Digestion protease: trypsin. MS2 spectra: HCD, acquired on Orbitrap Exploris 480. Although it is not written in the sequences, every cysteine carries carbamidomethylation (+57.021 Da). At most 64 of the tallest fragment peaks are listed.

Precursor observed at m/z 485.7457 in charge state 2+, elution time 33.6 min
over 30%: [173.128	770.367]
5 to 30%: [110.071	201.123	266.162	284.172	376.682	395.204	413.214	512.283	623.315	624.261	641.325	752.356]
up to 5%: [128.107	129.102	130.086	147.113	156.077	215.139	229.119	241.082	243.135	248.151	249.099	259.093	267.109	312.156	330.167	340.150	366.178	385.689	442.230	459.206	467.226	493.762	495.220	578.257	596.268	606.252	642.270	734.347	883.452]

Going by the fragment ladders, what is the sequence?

Charge 2+ and m/z 485.7457 put the neutral mass of the precursor at 969.477 Da.

Stepping through the y ions from the C-terminus, beginning from water plus a proton (19.018):
y1 147.113: +128.095 = K
y2 284.172: +137.059 = H
y3 413.214: +129.042 = E
y4 512.283: +99.069 = V
y5 641.325: +129.042 = E
y6 770.367: +129.042 = E
y7 883.452: +113.085 = L/I
Gap between the last y ion and the whole peptide (MH+): 87.03 = S

b series read N-terminus first; origin at a proton (1.007):
b2 201.123: +200.116 = tentatively L/I + S, or T + V, order unknown
b3 330.167: +129.044 = E
b4 459.206: +129.039 = E

Sequence matched: SLEEVEHK (theoretical mass 969.477 Da). Note that the steps do not separate L from I.

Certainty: 0.99
Fragment matches:
mz,ion
110.07,immonium H
129.10,y1-H2O
130.09,y1-NH3
147.11,y1
173.13,a2
201.12,b2
215.14,internal LE-CO
229.12,internal EV
241.08,internal EE-H2O
243.14,internal LE
249.10,internal EH-H2O
259.09,internal EE
266.16,y2-H2O
267.11,internal EH
284.17,y2
312.16,b3-H2O
330.17,b3
366.18,internal VEH
376.68,y6-H2O++
385.69,y6++
395.20,y3-H2O
413.21,y3
442.23,y7++
459.21,b4
495.22,internal EVEH
512.28,y4
623.32,y5-H2O
641.33,y5
752.36,y6-H2O
770.37,y6
883.45,y7